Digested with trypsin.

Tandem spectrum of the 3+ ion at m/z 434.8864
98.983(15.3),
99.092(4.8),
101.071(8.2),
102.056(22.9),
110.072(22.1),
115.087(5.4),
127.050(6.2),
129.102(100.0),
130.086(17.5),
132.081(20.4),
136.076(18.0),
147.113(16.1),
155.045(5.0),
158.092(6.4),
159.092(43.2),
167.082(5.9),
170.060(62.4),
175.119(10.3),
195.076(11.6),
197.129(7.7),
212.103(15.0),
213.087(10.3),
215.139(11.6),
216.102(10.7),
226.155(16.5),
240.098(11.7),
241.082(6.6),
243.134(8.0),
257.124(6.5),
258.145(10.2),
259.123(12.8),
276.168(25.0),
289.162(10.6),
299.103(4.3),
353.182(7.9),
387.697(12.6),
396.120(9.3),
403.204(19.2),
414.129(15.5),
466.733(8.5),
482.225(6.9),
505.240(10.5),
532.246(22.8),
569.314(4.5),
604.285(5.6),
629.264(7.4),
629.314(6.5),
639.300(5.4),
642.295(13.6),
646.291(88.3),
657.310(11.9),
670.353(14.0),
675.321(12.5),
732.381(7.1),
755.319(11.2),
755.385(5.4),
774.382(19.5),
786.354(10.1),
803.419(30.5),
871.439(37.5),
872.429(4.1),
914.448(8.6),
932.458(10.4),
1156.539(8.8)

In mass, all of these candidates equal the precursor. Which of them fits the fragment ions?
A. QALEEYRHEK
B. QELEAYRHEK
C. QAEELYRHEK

It's B: QELEAYRHEK. Matched b and y ion counts: 4 for A, 7 for B and 4 for C.

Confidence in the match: 0.99
What each peak is:
* 101.07 = a1
* 102.06 = E immonium
* 110.07 = H immonium
* 129.10 = y1-H2O
* 130.09 = y1-NH3
* 136.08 = Y immonium
* 147.11 = y1
* 240.10 = b2-H2O
* 241.08 = b2-NH3
* 258.15 = y2-H2O
* 353.18 = b3-H2O
* 466.73 = y7 2+
* 482.23 = b4-H2O
* 569.31 = y4
* 732.38 = y5
* 803.42 = y6
* 872.43 = b7-H2O
* 914.45 = y7-H2O
* 932.46 = y7
* 1156.54 = b9
Looks chimeric with: WEDPKNENGGR/3 at m/z 434.53, with y1 175.12, y3 289.16, y4 403.20, y5 532.25, y6 646.29, y7 774.38, y8 871.44